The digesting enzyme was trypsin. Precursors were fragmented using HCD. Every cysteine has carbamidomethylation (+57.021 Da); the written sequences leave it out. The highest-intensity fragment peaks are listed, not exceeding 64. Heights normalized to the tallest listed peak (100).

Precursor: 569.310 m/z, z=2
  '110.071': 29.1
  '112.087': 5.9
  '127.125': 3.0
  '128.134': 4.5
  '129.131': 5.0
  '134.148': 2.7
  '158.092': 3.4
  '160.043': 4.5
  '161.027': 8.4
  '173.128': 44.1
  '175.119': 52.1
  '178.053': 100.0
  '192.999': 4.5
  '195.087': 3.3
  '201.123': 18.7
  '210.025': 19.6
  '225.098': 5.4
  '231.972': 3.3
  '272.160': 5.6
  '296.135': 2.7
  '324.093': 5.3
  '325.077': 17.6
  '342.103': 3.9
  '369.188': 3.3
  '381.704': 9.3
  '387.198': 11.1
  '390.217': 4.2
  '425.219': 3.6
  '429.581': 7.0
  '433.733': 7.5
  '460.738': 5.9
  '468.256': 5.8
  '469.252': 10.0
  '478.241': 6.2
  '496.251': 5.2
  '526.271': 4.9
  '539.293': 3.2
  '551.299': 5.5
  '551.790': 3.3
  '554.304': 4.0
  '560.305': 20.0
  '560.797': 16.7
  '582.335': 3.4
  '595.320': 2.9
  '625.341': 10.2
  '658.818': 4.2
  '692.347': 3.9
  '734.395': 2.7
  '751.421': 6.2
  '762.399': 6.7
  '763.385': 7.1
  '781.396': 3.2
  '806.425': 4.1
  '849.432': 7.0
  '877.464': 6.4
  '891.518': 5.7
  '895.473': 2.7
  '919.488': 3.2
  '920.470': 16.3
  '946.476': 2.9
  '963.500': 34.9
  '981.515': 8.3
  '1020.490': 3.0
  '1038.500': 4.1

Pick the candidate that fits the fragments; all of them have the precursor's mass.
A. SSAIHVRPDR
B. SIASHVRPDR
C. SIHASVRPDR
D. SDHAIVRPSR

SIASHVRPDR (B).

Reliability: 0.99
Matched peaks: 175.119 is y1 +R, 387.198 is y3 +PD, 390.217 is y6++ +HVR, 433.733 is y7++ +S, 469.252 is y8++ +A, 201.123 is b2 +SI, 272.160 is b3 +A, 496.251 is b5 +SH, 595.320 is b6 +V, 751.421 is b7 +R, 963.500 is b9 +PD, 158.092 is y1-NH3, 369.188 is y3-H2O, 526.271 is y4-NH3, 625.341 is y5-NH3, 762.399 is y6-NH3, 381.704 is y6-NH3++, 849.432 is y7-NH3, 425.219 is y7-NH3++, 919.488 is y8-H2O, 920.470 is y8-NH3, 460.738 is y8-NH3++, 478.241 is b5-H2O, 734.395 is b7-NH3, 946.476 is b9-NH3, 173.128 is a2, 468.256 is a5, 560.305 is precursor-H2O++, 560.797 is precursor-NH3++, 225.098 is SH internal, 296.135 is ASH internal, 110.071 is imm. H, 112.087 is imm. R-NH3